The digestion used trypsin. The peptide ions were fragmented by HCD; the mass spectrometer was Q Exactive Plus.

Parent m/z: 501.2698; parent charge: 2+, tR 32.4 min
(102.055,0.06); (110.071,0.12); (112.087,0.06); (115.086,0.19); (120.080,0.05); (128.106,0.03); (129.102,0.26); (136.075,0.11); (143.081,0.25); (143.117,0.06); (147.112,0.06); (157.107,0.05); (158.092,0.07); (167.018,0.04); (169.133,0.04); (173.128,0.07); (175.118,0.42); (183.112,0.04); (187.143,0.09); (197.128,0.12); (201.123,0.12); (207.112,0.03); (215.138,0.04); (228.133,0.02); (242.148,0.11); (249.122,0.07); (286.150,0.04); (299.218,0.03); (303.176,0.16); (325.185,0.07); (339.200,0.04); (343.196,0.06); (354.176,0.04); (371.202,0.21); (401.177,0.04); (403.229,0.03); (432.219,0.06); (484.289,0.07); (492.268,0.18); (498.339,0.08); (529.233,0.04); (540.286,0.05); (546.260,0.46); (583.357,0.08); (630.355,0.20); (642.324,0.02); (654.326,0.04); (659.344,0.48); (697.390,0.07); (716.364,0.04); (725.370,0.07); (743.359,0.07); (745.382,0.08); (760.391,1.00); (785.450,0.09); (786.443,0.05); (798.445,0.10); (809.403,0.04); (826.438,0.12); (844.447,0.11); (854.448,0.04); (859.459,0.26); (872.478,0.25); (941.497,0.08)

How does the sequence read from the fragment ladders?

Precursor neutral mass is 1000.525 Da (m/z 501.2698, charge state 2+).

y series, read from the C-terminus, beginning at water plus a proton (19.018):
y1 175.118: +156.100 = R
y2 303.176: +128.058 = Q
y3 432.219: +129.043 = E
y4 546.260: +114.041 = N
y5 659.344: +113.084 = L/I
y6 760.391: +101.047 = T
y7 859.459: +99.068 = V
Intact peptide (MH+) less the final y ion: 142.07 = a mass that would fit A + A

b ions: N-terminus first, starting mass one proton (1.007):
b2 143.081: +142.074 = a mass that would fit A + A
b3 242.148: +99.067 = V
b4 343.196: +101.048 = T

The steps fix {142.074}VTLNEQR, where a mass stands for residues that they leave open. L stands for leucine or isoleucine, which have the same mass.

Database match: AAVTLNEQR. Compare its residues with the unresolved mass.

- AA: calculated 142.074, observed 142.074
Calculated mass 1000.530 Da; observed 1000.525 Da.

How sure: 0.99
Labelled peaks: imm E = 102.055, imm R-NH3 = 112.087, a2 = 115.086, b2 = 143.081, y1-H2O = 157.107, y1-NH3 = 158.092, internal VT-CO = 173.128, y1 = 175.118, internal VT-H2O = 183.112, internal TL-CO = 187.143, internal TL-H2O = 197.128, internal VT = 201.123, internal TL = 215.138, internal LN = 228.133, b3 = 242.148, y2-NH3 = 286.150, y2 = 303.176, b4-H2O = 325.185, b4 = 343.196, y3 = 432.219, prec-H2O^2 = 492.268, y4-NH3 = 529.233, y4 = 546.260, y5-NH3 = 642.324, y5 = 659.344, y6-NH3 = 743.359, y6 = 760.391, y7 = 859.459